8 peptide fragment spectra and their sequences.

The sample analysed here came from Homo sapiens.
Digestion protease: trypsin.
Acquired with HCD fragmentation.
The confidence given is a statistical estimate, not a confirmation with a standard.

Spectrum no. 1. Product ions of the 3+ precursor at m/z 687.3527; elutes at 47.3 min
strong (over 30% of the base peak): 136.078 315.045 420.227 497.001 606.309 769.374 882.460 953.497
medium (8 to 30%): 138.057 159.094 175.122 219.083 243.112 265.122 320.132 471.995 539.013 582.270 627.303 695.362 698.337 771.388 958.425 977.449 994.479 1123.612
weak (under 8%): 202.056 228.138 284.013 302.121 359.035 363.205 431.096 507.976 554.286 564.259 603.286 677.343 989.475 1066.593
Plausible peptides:
#1 AM[Oxidation]TYVINQGLALYWGTSR (99%)
Precursor error: +8.0 ppm | Intensity explained: 71%
Assigned peaks:
* 769.374 = y6
* 606.309 = y5
* 953.497 = y8
* 420.227 = y4
* 882.460 = y7
* 136.078 = Imm-Y
* 1123.612 = y10
* 159.094 = Imm-W
* 994.479 = b9
* 582.270 = b5
* 219.083 = b2
* 243.112 = internal NQ
* 320.132 = b3
* 977.449 = b9-NH3
* 175.122 = y1
* 265.122 = internal TY
* 1066.593 = y9
* 677.343 = b6-H2O
* 228.138 = internal IN
* 302.121 = b3-H2O
* 363.205 = y3
* 564.259 = b5-H2O

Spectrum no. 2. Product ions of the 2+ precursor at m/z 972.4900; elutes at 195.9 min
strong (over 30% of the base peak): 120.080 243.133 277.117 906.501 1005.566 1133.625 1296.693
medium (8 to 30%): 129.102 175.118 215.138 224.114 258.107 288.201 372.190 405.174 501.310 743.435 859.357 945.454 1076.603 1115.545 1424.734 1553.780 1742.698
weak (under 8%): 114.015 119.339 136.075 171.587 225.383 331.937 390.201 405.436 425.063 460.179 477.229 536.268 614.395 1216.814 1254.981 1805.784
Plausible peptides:
#1 ELFEQYGAVYEINVLR at M+1 (90%)
Intensity explained: 80%
Assigned peaks:
* 1133.625 = y10
* 906.501 = y7
* 120.080 = Imm-F
* 1296.693 = y11
* 1005.566 = y8
* 277.117 = internal FE
* 243.133 = b2
* 405.174 = internal FEQ
* 215.138 = a2
* 1424.734 = y12
* 1553.780 = y13
* 175.118 = y1
* 743.435 = y6
* 372.190 = b3-H2O
* 1076.603 = y9
* 501.310 = y4
* 258.107 = internal EQ
* 288.201 = y2
* 390.201 = b3
* 136.075 = Imm-Y
* 614.395 = y5

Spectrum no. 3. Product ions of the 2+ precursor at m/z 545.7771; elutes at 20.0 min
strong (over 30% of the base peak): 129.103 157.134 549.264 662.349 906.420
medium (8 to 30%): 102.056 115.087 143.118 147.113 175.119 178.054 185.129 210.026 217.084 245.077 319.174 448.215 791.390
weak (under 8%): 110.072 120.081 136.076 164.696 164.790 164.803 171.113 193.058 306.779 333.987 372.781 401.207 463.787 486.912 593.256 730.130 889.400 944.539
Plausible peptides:
#1 ALN[Deamidated]EITESGR (99%)
Precursor error: +8.6 ppm | Intensity explained: 68%
Assigned peaks:
* 906.420 = y8
* 157.134 = a2
* 549.264 = y5
* 662.349 = y6
* 185.129 = b2
* 245.077 = internal N[Deamidated]E
* 217.084 = internal ES
* 175.119 = y1
* 102.056 = Imm-E
* 448.215 = y4
* 791.390 = y7
* 319.174 = y3
* 889.400 = y8-NH3

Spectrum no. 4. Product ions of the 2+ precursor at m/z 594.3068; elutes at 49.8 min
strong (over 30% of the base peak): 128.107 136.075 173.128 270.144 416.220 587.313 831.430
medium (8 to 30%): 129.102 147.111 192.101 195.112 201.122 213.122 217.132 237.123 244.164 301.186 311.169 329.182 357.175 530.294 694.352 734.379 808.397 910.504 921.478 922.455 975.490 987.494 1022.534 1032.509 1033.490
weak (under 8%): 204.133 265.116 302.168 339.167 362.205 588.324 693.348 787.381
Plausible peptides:
#1 [Acetyl]-LGGSPFGPAGTGK (99%)
Precursor error: +0.7 ppm | Intensity explained: 60%
Assigned peaks:
* 831.430 = y9
* 416.220 = y9++
* 587.313 = y7
* 128.107 = a1
* 270.144 = b3
* 129.102 = y1-H2O
* 195.112 = b2-H2O
* 734.379 = y8
* 1032.509 = y12
* 808.397 = b9-H2O
* 975.490 = y11
* 530.294 = y6
* 329.182 = a4
* 213.122 = b2
* 357.175 = b4
* 147.111 = y1
* 362.205 = y4
* 339.167 = b4-H2O
* 204.133 = y2

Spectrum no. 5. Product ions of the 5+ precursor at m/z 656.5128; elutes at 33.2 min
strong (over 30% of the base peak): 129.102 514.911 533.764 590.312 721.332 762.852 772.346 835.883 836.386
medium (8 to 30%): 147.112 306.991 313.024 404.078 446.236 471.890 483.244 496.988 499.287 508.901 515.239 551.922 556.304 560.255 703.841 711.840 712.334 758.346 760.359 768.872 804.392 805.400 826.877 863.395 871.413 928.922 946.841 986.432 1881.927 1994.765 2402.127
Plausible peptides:
#1 KFEQSHLHMSSETQANNELTTNGHGPPASK at M+1 (90%)
Intensity explained: 64%
Assigned peaks:
* 590.312 = y12++
* 533.764 = y11++
* 721.332 = b12++
* 762.852 = b13-H2O++
* 836.386 = b14++ isotope
* 514.911 = b13+++
* 129.102 = y1-H2O
* 835.883 = b14++
* 556.304 = y6
* 499.287 = y5
* 760.359 = y15-NH3++
* 712.334 = b12-H2O++
* 871.413 = b15++
* 711.840 = y14++
* 483.244 = y10++
* 147.112 = y1
* 804.392 = y16++
* 768.872 = y15++
* 826.877 = b14-H2O++

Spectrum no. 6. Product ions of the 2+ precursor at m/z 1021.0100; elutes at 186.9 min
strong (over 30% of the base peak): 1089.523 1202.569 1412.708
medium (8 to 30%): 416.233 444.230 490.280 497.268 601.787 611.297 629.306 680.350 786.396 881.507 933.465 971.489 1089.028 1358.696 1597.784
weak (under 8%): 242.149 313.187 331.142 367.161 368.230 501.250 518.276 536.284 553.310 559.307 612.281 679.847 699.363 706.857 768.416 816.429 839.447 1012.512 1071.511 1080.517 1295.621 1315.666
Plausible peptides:
#1 AMAGLGQPLPQ[Deamidated]EELDAMIR (90%)
Precursor error: +1.7 ppm | Intensity explained: 57%
Assigned peaks:
* 1412.708 = y12
* 1202.569 = y10
* 1597.784 = y14
* 629.306 = b7
* 416.233 = a5
* 611.297 = b7-H2O
* 444.230 = b5
* 490.280 = y4
* 601.787 = y10++
* 839.447 = b9
* 612.281 = b7-NH3
* 331.142 = b4
* 1315.666 = y11
* 501.250 = b6
* 706.857 = y12++
* 242.149 = internal AGL

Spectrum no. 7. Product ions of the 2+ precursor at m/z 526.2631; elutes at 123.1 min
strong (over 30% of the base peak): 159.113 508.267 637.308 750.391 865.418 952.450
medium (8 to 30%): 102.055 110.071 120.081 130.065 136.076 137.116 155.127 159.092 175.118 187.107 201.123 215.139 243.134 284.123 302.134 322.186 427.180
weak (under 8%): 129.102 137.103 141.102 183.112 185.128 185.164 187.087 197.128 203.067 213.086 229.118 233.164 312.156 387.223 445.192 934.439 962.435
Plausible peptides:
#1 VSDIQ[Deamidated]WFR (99%)
Precursor error: -1.7 ppm | Intensity explained: 79%
Assigned peaks:
* 952.450 = y7
* 865.418 = y6
* 637.308 = y4
* 750.391 = y5
* 508.267 = y3
* 159.113 = a2
* 120.081 = Imm-F
* 187.107 = b2
* 201.123 = internal DI-CO
* 302.134 = b3
* 159.092 = Imm-W
* 284.123 = b3-H2O
* 175.118 = y1
* 215.139 = internal IQ[Deamidated]-CO
* 322.186 = y2
* 243.134 = internal IQ[Deamidated]
* 229.118 = internal DI
* 934.439 = y7-H2O
* 445.192 = internal SDIQ[Deamidated]
* 203.067 = internal SD

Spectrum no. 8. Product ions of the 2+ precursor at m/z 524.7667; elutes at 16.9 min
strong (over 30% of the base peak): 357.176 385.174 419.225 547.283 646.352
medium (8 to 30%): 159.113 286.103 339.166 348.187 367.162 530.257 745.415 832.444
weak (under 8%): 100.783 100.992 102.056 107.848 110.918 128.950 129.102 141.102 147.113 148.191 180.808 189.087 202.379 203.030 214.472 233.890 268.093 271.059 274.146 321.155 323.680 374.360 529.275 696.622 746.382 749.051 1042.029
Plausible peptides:
#1 ESSVVQAGGSK (99%)
Precursor error: -0.8 ppm | Intensity explained: 67%
Assigned peaks:
* 646.352 = y7
* 547.283 = y6
* 419.225 = y5
* 385.174 = b4-H2O
* 530.257 = y6-NH3
* 832.444 = y9
* 348.187 = y4
* 286.103 = b3-H2O
* 745.415 = y8
* 529.275 = y6-H2O
* 102.056 = a1
* 323.680 = y7++
* 189.087 = a2
* 147.113 = y1
* 129.102 = y1-H2O
* 274.146 = y6++